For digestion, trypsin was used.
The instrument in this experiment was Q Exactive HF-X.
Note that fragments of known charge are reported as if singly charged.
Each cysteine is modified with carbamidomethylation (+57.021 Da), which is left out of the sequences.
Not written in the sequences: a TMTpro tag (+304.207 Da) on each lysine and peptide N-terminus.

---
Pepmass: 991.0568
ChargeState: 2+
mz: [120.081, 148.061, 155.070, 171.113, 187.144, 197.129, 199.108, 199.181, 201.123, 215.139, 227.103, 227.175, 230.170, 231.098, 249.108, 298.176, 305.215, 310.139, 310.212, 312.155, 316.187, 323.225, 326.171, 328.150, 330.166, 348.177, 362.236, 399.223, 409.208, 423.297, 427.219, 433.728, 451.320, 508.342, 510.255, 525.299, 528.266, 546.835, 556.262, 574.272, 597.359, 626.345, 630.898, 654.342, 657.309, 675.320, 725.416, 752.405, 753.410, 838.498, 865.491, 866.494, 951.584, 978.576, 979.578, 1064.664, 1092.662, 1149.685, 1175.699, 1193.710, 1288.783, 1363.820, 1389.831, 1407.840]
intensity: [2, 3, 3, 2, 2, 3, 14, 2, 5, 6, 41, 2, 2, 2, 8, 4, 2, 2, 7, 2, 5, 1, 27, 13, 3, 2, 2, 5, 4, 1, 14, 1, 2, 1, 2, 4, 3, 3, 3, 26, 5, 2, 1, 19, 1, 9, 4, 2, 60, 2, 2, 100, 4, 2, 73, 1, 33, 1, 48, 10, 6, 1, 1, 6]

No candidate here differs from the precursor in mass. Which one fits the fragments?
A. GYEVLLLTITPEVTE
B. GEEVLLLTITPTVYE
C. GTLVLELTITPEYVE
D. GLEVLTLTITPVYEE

It's A: GYEVLLLTITPEVTE.

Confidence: almost certain
Interpreted peaks:
  148.061 y1
  171.113 int TP-CO
  187.144 int LT-CO
  197.129 int LT-H2O
  199.108 int TP
  199.181 int LL-CO
  201.123 int VT
  215.139 int LT
  227.103 int PE
  227.175 int LL
  231.098 y2-H2O
  249.108 y2
  298.176 int TIT-H2O
  305.215 cleaved tag
  310.139 int TPE-H2O
  316.187 int TIT
  326.171 int PEV
  328.150 int TPE
  330.166 y3-H2O
  348.177 y3
  362.236 b1
  427.219 int TPEV
  525.299 b2
  556.262 y5-H2O
  574.272 y5
  626.345 a3
  654.342 b3
  657.309 y6-H2O
  675.320 y6
  725.416 a4
  753.410 b4
  838.498 a5
  866.494 b5
  951.584 a6
  979.578 b6
  1064.664 a7
  1092.662 b7
  1175.699 b8-H2O
  1193.710 b8
  1288.783 b9-H2O
  1389.831 b10-H2O
  1407.840 b10